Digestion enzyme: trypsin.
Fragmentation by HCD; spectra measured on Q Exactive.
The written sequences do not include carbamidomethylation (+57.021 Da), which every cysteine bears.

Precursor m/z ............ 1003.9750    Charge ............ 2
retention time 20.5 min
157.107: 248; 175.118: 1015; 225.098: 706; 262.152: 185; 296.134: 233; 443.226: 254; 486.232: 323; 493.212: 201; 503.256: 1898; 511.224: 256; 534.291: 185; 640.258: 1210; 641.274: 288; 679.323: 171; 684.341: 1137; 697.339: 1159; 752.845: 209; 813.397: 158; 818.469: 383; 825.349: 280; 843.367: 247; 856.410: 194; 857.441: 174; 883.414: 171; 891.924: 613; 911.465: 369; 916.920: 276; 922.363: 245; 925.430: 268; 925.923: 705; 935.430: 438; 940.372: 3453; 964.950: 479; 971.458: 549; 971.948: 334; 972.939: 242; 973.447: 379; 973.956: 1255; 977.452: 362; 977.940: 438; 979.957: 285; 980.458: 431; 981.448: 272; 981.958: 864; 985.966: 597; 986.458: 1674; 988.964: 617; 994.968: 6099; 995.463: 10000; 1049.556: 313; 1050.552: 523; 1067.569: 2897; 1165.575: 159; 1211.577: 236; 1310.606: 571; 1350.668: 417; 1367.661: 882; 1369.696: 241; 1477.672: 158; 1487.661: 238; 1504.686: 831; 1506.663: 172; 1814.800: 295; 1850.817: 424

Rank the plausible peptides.
HSASQEGQDTIRGHPGSSR
Conf.: very strong

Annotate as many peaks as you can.
* 157.107 = y1-H2O
* 175.118 = y1
* 225.098 = b2
* 262.152 = y2
* 296.134 = b3
* 486.232 = y5-NH3
* 493.212 = b5-H2O
* 503.256 = y5
* 511.224 = b5
* 534.291 = y10^2
* 679.323 = y7-H2O
* 684.341 = y13^2
* 697.339 = y7
* 752.845 = b14^2
* 825.349 = b8
* 856.410 = y16^2
* 883.414 = y17-NH3^2
* 891.924 = y17^2
* 916.920 = b18^2
* 922.363 = b9-H2O
* 935.430 = y18^2
* 940.372 = b9
* 994.968 = parent-H2O^2
* 995.463 = parent-NH3^2
* 1049.556 = y10-H2O
* 1050.552 = y10-NH3
* 1067.569 = y10
* 1165.575 = y11-NH3
* 1310.606 = b12
* 1367.661 = y13
* 1487.661 = b14-NH3
* 1504.686 = b14
* 1814.800 = b18-H2O